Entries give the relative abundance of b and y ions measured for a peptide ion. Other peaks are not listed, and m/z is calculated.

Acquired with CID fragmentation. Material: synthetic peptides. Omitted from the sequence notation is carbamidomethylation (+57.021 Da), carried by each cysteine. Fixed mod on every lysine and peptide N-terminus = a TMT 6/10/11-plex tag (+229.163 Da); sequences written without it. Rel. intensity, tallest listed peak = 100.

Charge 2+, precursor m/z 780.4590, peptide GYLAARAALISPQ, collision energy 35
(244.13,25) = y2
(287.19,4) = b1
(331.16,19) = y3
(428.26,2) = y8(2+)
(431.26,3) = b6(2+)
(444.25,4) = y4
(450.26,11) = b2
(463.77,4) = y9(2+)
(466.78,5) = b7(2+)
(502.30,11) = b8(2+)
(555.84,3) = y11(2+)
(557.33,14) = y5
(558.84,26) = b9(2+)
(563.34,13) = b3
(615.38,79) = b10(2+)
(628.37,10) = y6
(634.38,17) = b4
(637.37,5) = y12(2+)
(658.90,79) = b11(2+)
(699.40,17) = y7
(705.41,13) = b5
(707.42,100) = b12(2+)
(855.50,10) = y8
(861.51,6) = b6
(926.54,5) = y9
(932.55,6) = b7
(997.58,16) = y10
(1003.59,12) = b8
(1110.66,18) = y11
(1116.67,26) = b9
(1229.76,50) = b10
(1273.73,8) = y12
(1316.79,50) = b11
(1413.84,3) = b12

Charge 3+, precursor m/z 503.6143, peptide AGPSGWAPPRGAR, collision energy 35
(175.12,14) = y1
(230.14,26) = y4(2+)
(278.67,5) = y5(2+)
(301.21,15) = b1
(303.18,17) = y3
(327.20,69) = y6(2+)
(358.23,18) = b2
(362.71,20) = y7(2+)
(455.75,8) = y8(2+)
(459.28,5) = y4
(484.26,6) = y9(2+)
(527.78,6) = y10(2+)
(542.31,23) = b4
(556.33,13) = y5
(576.31,26) = y11(2+)
(599.34,100) = b5
(603.83,7) = b10(2+)
(604.82,42) = y12(2+)
(632.34,15) = b11(2+)
(653.38,80) = y6
(667.86,52) = b12(2+)
(724.42,10) = y7
(785.41,44) = b6
(856.45,48) = b7

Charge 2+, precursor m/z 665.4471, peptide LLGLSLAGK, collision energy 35
(343.25,57) = b1
(376.28,23) = y1
(433.30,49) = y2
(456.34,47) = b2
(494.32,2) = y8(2+)
(504.33,67) = y3
(513.36,47) = b3
(617.42,50) = y4
(626.44,57) = b4
(704.45,77) = y5
(713.48,58) = b5
(817.53,22) = y6
(826.56,43) = b6
(874.56,100) = y7
(897.60,38) = b7
(954.62,12) = b8
(987.64,80) = y8

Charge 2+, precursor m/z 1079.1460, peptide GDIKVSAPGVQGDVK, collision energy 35
(376.28,14) = y1
(402.22,12) = b2
(475.34,67) = y2
(515.30,5) = b3
(565.35,2) = b7(2+)
(590.37,4) = y3
(642.39,1) = b9(2+)
(647.39,12) = y4
(691.92,2) = b10(2+)
(755.95,3) = b11(2+)
(775.45,13) = y5
(822.00,9) = y12(2+)
(841.98,29) = b13(2+)
(872.56,36) = b4
(874.52,4) = y6
(878.54,88) = y13(2+)
(891.51,9) = b14(2+)
(931.54,6) = y7
(936.05,4) = y14(2+)
(971.63,38) = b5
(1028.59,100) = y8
(1058.66,22) = b6
(1099.63,17) = y9
(1129.70,64) = b7
(1186.66,43) = y10
(1283.77,5) = b9
(1285.73,20) = y11
(1382.84,15) = b10
(1510.90,12) = b11
(1567.92,3) = b12
(1642.99,8) = y12
(1682.95,65) = b13
(1756.07,11) = y13
(1782.02,9) = b14

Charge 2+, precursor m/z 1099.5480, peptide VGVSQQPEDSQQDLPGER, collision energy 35
(329.24,4) = b1
(386.26,8) = b2
(458.24,24) = y4
(485.33,13) = b3
(571.32,84) = y5
(572.36,22) = b4
(685.81,1) = y12(2+)
(686.35,5) = y6
(700.42,16) = b5
(814.41,4) = y7
(828.48,54) = b6
(925.53,2) = b7
(942.46,3) = y8
(1029.50,100) = y9
(1054.57,12) = b8
(1144.52,11) = y10
(1169.60,84) = b9
(1256.63,3) = b10
(1273.57,2) = y11
(1370.62,57) = y12
(1384.69,5) = b11
(1498.68,4) = y13
(1512.75,5) = b12
(1626.74,6) = y14
(1627.78,77) = b13
(1713.77,16) = y15
(1740.86,26) = b14
(1812.84,2) = y16
(1869.86,12) = y17

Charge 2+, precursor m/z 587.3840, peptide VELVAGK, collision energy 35
(329.24,36) = b1
(358.75,1) = y5(2+)
(376.28,17) = y1
(433.30,58) = y2
(458.28,78) = b2
(504.33,100) = y3
(571.37,65) = b3
(603.40,63) = y4
(670.43,74) = b4
(716.49,58) = y5
(741.47,45) = b5
(798.49,11) = b6
(845.53,79) = y6

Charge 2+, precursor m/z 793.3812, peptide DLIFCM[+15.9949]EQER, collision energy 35
(345.20,40) = b1
(432.22,20) = y3
(458.28,40) = b2
(571.37,60) = b3
(718.43,100) = b4
(878.46,20) = b5
(1015.40,40) = y7

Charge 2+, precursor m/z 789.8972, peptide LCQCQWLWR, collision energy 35
(343.25,34) = b1
(361.20,18) = y2
(474.28,19) = y3
(503.28,21) = b2
(618.77,10) = y8(2+)
(631.34,27) = b3
(660.36,29) = y4
(791.37,2) = b4
(919.43,83) = b5
(948.45,32) = y6
(1076.51,28) = y7
(1105.51,68) = b6
(1218.60,100) = b7
(1236.54,84) = y8
(1404.68,32) = b8

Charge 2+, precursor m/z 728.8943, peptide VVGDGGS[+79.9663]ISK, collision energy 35
(329.24,22) = b1
(376.28,22) = y1
(400.71,3) = y5(2+)
(428.31,17) = b2
(429.22,6) = y6(2+)
(463.31,24) = y2
(485.33,6) = b3
(486.73,1) = y7(2+)
(564.78,3) = y9(2+)
(576.39,37) = y3
(600.36,100) = b4
(657.38,8) = b5
(714.40,9) = b6
(743.39,2) = y4
(800.41,3) = y5
(857.43,48) = y6
(881.40,2) = b7
(972.46,3) = y7
(1029.48,11) = y8
(1081.51,3) = b9
(1128.55,7) = y9

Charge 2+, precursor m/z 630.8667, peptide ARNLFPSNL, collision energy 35
(246.14,7) = y2
(301.21,3) = b1
(333.18,3) = y3
(342.72,6) = b4(2+)
(416.26,29) = b5(2+)
(430.23,49) = y4
(457.31,4) = b2
(464.78,22) = b6(2+)
(480.77,2) = y8(2+)
(508.30,18) = b7(2+)
(565.32,100) = b8(2+)
(571.35,7) = b3
(577.30,11) = y5
(684.44,14) = b4
(804.43,7) = y7
(831.50,93) = b5
(960.53,2) = y8
(1015.59,8) = b7
(1129.63,1) = b8

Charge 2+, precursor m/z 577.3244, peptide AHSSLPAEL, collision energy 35
(261.14,3) = y2
(363.21,6) = b5(2+)
(411.74,9) = b6(2+)
(429.23,58) = y4
(438.27,5) = b2
(447.26,24) = b7(2+)
(511.78,79) = b8(2+)
(525.30,4) = b3
(542.32,4) = y5
(612.33,6) = b4
(725.41,100) = b5
(893.50,5) = b7

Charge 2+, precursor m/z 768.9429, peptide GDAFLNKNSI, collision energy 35
(287.19,7) = b1
(402.22,100) = b2
(402.74,17) = y5(2+)
(473.26,20) = b3
(602.86,45) = b7(2+)
(620.32,35) = b4
(659.88,87) = b8(2+)
(690.43,35) = y4
(703.40,97) = b9(2+)
(733.41,27) = b5
(804.48,38) = y5
(847.45,19) = b6
(917.56,34) = y6
(1064.63,23) = y7
(1135.67,88) = y8
(1204.71,2) = b7
(1250.69,7) = y9